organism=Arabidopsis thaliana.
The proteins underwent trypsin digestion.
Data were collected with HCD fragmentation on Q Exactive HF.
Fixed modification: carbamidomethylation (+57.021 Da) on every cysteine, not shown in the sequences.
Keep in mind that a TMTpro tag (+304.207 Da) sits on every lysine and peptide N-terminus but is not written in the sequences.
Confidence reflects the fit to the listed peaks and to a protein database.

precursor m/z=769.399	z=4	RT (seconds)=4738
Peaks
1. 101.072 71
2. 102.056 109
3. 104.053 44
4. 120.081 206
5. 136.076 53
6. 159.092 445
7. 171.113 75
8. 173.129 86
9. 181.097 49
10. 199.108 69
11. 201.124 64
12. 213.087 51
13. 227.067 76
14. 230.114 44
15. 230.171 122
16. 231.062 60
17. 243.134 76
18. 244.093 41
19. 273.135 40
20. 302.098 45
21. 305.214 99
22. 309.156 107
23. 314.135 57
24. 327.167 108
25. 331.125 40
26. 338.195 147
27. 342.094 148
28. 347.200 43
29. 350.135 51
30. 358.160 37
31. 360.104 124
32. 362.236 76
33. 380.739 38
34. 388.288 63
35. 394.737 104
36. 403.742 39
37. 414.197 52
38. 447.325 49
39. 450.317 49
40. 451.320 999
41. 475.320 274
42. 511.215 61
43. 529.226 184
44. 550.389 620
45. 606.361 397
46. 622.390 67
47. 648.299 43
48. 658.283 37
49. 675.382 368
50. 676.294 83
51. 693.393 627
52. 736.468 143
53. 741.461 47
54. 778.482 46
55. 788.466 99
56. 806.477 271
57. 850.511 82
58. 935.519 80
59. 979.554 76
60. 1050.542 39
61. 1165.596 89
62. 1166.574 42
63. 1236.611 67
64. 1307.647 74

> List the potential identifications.
GLMSIEDDAAPTQSDFIENWVK
Reliability: 99%

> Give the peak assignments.
451.320: y1 +K, 550.389: y2 +V, 736.468: y3 +W, 850.511: y4 +N, 979.554: y5 +E, 362.236: b1 +G, 475.320: b2 +L, 606.361: b3 +M, 693.393: b4 +S, 806.477: b5 +I, 935.519: b6 +E, 1050.542: b7 +D, 1236.611: b9 +DA, 1307.647: b10 +A, 675.382: b4-H2O, 788.466: b5-H2O, 447.325: a2, 778.482: a5, 171.113: PT-CO internal, 173.129: SI-CO internal, 181.097: PT-H2O internal, 199.108: PT internal, 201.124: SI internal, 230.114: TQ internal, 231.062: DD internal, 243.134: IE internal, 244.093: EN internal, 302.098: DDA internal, 309.156: PTQ-H2O internal, 327.167: PTQ internal, 331.125: QSD internal, 342.094: EDD-H2O internal, 350.135: SDF internal, 358.160: IED internal, 360.104: EDD internal, 414.197: PTQS internal, 529.226: PTQSD internal, 676.294: PTQSDF internal, 101.072: imm(Q), 102.056: imm(E), 104.053: imm(M), 120.081: imm(F), 159.092: imm(W), 305.214: intact tag

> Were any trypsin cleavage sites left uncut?
Zero missed sites.